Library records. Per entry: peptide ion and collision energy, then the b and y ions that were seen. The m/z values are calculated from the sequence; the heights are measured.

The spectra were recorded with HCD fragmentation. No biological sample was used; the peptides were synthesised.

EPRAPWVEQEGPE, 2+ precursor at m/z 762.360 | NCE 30
227.103 28 b2
245.113 100 y2
302.135 51 y3
431.177 7 y4
454.241 13 b4
559.236 6 y5
640.307 27 b11++
737.373 14 b6
836.441 29 b7
965.484 32 b8
1093.542 27 b9
1222.585 31 b10
1279.607 29 b11

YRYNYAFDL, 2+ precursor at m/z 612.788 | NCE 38
132.102 67 y1
247.129 72 y2
299.143 3 b4++
320.172 25 b2
380.674 8 b5++
597.278 72 b4
760.341 94 b5
831.378 100 b6
978.447 21 b7
1093.474 58 b8

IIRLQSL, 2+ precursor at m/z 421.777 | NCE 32
132.102 51 y1
219.134 38 y2
227.175 9 b2
312.713 3 b5++
383.277 31 b3
496.361 18 b4
616.378 100 y5
624.419 67 b5
711.451 41 b6
729.462 92 y6

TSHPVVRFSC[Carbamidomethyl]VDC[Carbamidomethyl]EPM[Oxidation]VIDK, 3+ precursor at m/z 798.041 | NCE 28
147.113 7 y1
262.140 12 y2
326.146 45 b3
375.224 7 y3
474.292 1 y4
586.287 1 b10++
635.822 2 b11++
693.335 7 b12++
718.380 11 y6
773.350 4 b13++
837.872 12 b14++
847.423 1 y7
886.394 4 y14++
935.928 4 y15++
959.916 6 b16++
985.463 4 y16++
1007.454 6 y8
1009.450 4 b17++
1033.989 100 y17++
1102.518 4 y18++
1122.481 4 y9
1123.506 5 b19++

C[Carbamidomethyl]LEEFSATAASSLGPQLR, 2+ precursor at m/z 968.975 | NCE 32
175.119 20 y1
274.122 81 b2
288.203 7 y2
403.165 79 b3
513.314 33 y4
532.207 52 b4
570.336 88 y5
679.276 10 b5
683.420 26 y6
766.308 3 b6
770.452 39 y7
837.345 2 b7
857.484 73 y8
928.521 95 y9
938.392 3 b8
999.558 70 y10
1100.606 92 y11
1171.643 60 y12
1258.675 100 y13
1405.743 35 y14
1534.786 17 y15
1663.829 3 y16

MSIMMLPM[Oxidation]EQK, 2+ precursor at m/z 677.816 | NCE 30
147.113 7 y1
219.080 29 b2
275.171 10 y2
332.164 33 b3
404.214 7 y3
463.204 10 b4
512.237 7 y8++
551.249 4 y4
568.779 3 y9++
594.245 3 b5
648.302 100 y5
761.386 34 y6
892.427 41 y7
1023.467 50 y8
1136.551 8 y9
1223.583 8 y10

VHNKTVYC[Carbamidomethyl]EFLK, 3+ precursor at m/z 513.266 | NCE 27
147.113 35 y1
237.135 67 b2
260.197 9 y2
290.664 12 b5++
340.198 19 b6++
348.673 2 y5++
351.178 5 b3
407.265 12 y3
421.730 7 b7++
430.205 21 y6++
479.272 14 b4
479.739 5 y7++
501.745 5 b8++
536.308 16 y4
566.266 19 b9++
580.320 12 b5
594.310 9 y9++
639.800 21 b10++
651.332 100 y10++
679.389 9 b6
696.339 58 y5
719.861 51 y11++
842.452 2 b7
859.402 72 y6
958.470 19 y7
1059.518 19 y8
1131.525 2 b9

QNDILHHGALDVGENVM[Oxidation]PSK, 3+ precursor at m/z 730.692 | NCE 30
147.113 20 y1
234.145 16 y2
243.109 5 b2
331.198 100 y3
358.136 5 b3
478.233 25 y4
493.744 11 b9++
550.286 9 b10++
577.301 11 y5
607.799 27 b11++
638.316 4 y12++
691.344 18 y6
721.363 5 b6
735.356 20 y14++
750.365 5 b14++
803.886 14 y15++
807.387 5 b15++
820.387 11 y7
860.428 9 y16++
877.408 77 y8
916.970 4 y17++
930.439 4 b17++
974.483 16 y18++
976.477 21 y9
1031.505 4 y19++
1091.504 23 y10
1204.588 11 y11
1332.646 9 y13

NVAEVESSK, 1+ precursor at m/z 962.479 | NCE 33
147.113 7 y1
214.119 51 b2
234.145 10 y2
285.156 37 b3
321.177 40 y3
414.198 100 b4
450.219 55 y4
513.267 33 b5
549.288 49 y5
642.309 21 b6
678.330 25 y6
729.341 5 b7
749.368 46 y7
848.436 8 y8

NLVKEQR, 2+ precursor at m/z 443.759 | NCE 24
175.119 5 y1
228.134 56 b2
280.661 4 y4++
303.178 29 y2
327.203 24 b3
330.195 27 y5++
386.737 20 y6++
432.220 23 y3
455.298 2 b4
560.315 73 y4
584.340 14 b5
659.383 100 y5
772.468 4 y6

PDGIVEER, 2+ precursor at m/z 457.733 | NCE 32
175.119 21 y1
213.087 20 b2
270.108 24 b3
304.162 24 y2
383.193 6 b4
433.204 10 y3
532.273 39 y4
645.357 6 y5
702.378 58 y6
817.405 100 y7